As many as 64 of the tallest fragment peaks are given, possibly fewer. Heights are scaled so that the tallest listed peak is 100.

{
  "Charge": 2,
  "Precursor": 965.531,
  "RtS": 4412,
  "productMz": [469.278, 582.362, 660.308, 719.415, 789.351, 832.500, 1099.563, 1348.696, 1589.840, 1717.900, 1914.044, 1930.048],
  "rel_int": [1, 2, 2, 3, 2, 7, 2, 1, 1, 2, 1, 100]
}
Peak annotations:
  660.308 y5
  789.351 y6 +E
  1348.696 y11
  1589.840 y13 +QI
  1717.900 y14 +Q
  469.278 b4
  582.362 b5 +I
  719.415 b6 +H
  832.500 b7 +L
  1930.048 p
Top hit: VLQQIHLPIVEPDIC[Carbamidomethyl]R [high]
Modifications: carbamidomethylation on C15; Formula: C86H144N24O24S; Explained intensity: 97%; Bond coverage: 8 of 15; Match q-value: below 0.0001; Observed mass: 1929.047 Da

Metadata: Digest: trypsin. The mass spectrometer used for acquisition was timsTOF Pro.